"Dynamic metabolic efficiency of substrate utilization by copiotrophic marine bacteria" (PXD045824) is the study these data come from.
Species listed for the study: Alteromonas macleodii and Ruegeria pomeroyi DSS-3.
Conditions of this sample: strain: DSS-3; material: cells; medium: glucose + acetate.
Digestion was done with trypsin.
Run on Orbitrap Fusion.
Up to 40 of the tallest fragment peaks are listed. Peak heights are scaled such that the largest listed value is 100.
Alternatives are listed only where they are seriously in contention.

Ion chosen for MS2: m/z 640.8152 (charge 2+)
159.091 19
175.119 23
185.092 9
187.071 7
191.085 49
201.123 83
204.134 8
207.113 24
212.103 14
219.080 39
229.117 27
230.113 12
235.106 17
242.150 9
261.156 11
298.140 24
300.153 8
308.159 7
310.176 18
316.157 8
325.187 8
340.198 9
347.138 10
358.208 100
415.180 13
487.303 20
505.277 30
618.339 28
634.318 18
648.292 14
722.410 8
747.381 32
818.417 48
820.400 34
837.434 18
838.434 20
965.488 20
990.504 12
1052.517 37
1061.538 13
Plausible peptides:
1. DISFAEMGALAR, 90%
Modifications: none
Calculated monoisotopic mass: 1279.6231 Da
Mass error: -5.6 ppm
Intensity explained: 39%
Backbone bonds with an ion: 7 of 11
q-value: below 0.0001
Taxon: Ruegeria pomeroyi
Observed mass: 1279.616 Da
Fragment annotation: 175.119 y1, 487.303 y5, 618.339 y6, 747.381 y7, 818.417 y8, 965.488 y9, 1052.517 y10, 229.117 b2, 298.140 b3-H2O, 201.123 a2, 242.150 GAL internal
Likely co-fragmented peptide: SMAGLWEFPGGK/2 at m/z 640.31, with 204.134 y2, 219.080 b2, 261.156 y3, 347.138 b4, 358.208 y4, 505.277 y5, 634.318 y6, 820.400 y7, 990.504 y9, 1061.538 y10